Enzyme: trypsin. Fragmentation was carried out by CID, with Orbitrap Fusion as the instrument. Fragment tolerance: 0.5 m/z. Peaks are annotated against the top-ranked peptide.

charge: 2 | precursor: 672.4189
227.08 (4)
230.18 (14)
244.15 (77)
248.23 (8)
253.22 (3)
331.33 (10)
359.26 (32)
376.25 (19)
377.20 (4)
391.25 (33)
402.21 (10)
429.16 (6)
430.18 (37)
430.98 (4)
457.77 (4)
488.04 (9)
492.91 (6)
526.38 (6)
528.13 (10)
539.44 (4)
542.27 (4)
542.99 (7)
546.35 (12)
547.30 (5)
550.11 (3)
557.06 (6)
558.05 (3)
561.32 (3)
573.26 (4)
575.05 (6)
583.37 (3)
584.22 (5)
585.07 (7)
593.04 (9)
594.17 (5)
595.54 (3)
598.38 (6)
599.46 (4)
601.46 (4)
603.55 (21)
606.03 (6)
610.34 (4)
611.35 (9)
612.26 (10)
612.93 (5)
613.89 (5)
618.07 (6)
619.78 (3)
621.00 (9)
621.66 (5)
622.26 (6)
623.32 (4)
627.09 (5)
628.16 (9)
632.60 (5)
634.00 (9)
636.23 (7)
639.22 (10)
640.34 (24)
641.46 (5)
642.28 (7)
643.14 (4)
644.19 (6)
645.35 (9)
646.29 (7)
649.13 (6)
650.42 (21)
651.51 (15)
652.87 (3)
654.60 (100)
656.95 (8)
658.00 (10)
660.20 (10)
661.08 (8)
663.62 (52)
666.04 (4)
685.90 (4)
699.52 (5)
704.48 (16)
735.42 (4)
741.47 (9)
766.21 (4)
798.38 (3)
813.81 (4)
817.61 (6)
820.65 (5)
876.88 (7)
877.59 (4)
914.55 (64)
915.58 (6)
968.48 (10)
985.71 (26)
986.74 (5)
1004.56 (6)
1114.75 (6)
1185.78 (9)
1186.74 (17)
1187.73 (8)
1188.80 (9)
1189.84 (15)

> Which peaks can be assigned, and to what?
376.25	y1+ +K(+229.16)
546.35	y2+ +K(+42.01)
603.55	y3+ +G
704.48	y4+ +T
914.55	y6+ +PL
985.71	y7+ +A
359.26	b1+ +(+229.16)-E
430.18	b2+ +A
640.34	b4+ +PL
741.47	b5+ +T
798.38	b6+ +G
968.48	b7+ +K(+42.01)
622.26	b4-H2O+
331.33	a1+
402.21	a2+
663.62	precursor-H2O++
377.20	y1+ isotope
547.30	y2+ isotope
641.46	b4+ isotope
915.58	y6+ isotope
986.74	y7+ isotope

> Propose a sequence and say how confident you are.
(+229.16)-EAPLTGK(+42.01)K(+229.16) 99%

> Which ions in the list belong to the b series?
b1, b2, b4, b5, b6 and b7.